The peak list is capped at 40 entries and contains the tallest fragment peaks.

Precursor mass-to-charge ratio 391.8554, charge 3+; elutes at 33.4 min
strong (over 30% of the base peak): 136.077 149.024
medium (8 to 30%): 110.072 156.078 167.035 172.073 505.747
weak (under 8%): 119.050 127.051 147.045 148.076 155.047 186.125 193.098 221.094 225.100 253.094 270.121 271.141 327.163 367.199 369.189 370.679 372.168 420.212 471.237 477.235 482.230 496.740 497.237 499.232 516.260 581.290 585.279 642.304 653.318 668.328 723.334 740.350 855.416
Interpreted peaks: [(156.08, "y1 +H"), (270.12, "y2 +N"), (369.19, "y3 +V"), (516.26, "y4 +F"), (653.32, "y5 +H"), (327.16, "y5^2"), (740.35, "y6 +S"), (370.68, "y6^2"), (420.21, "y7^2 +V"), (477.24, "y8^2 +N"), (505.75, "y9^2 +G"), (221.09, "b2 +YG"), (253.09, "y2-NH3"), (127.05, "y2-NH3^2"), (499.23, "y4-NH3"), (496.74, "y9-H2O^2"), (497.24, "y9-NH3^2"), (193.10, "a2"), (172.07, "int(GN)"), (225.10, "int(SH)"), (271.14, "int(GNV)"), (372.17, "int(SHF)"), (471.24, "int(VSHF)"), (110.07, "imm H"), (136.08, "imm Y")]
Match: YGNVSHFVNH [very strong]
PTMs: none; Formula: C53H72N16O15; Calculated mass: 1172.5363 Da; Matched intensity: 49%; Taxon: Homo sapiens

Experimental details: Source species: Homo sapiens. Fragmentation was done with HCD.